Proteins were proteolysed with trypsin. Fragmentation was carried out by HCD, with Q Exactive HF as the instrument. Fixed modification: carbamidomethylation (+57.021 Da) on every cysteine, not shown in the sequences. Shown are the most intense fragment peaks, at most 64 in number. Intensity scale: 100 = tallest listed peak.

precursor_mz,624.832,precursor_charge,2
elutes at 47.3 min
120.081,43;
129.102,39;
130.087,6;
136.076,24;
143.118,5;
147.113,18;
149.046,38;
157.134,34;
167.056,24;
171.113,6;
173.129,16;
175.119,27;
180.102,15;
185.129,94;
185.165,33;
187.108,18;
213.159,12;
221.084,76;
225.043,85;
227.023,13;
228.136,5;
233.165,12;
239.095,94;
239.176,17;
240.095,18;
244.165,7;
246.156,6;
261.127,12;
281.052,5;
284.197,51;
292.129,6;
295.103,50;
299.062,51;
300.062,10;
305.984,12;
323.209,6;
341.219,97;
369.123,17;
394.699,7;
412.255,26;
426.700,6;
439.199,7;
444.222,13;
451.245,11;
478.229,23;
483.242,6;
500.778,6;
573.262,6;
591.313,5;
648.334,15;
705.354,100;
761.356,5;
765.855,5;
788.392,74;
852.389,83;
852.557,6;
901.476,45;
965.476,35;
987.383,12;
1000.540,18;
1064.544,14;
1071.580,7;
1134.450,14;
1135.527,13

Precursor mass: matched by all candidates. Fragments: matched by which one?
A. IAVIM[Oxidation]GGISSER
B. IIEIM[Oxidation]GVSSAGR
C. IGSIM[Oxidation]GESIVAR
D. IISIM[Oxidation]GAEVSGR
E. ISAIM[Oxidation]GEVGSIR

Chosen: A (IAVIM[Oxidation]GGISSER).

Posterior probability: 0.99
Identified fragments: 175.119 -> y1 | 478.229 -> y4 | 591.313 -> y5 | 648.334 -> y6 | 705.354 -> y7 | 852.389 -> y8 | 426.700 -> y8^2 | 965.476 -> y9 | 483.242 -> y9^2 | 1064.544 -> y10 | 185.129 -> b2 | 284.197 -> b3 | 788.392 -> y8-CH4SO | 394.699 -> y8-CH4SO^2 | 901.476 -> y9-CH4SO | 451.245 -> y9-CH4SO^2 | 1000.540 -> y10-CH4SO | 1071.580 -> y11-CH4SO | 157.134 -> a2 | 228.136 -> internal-GGI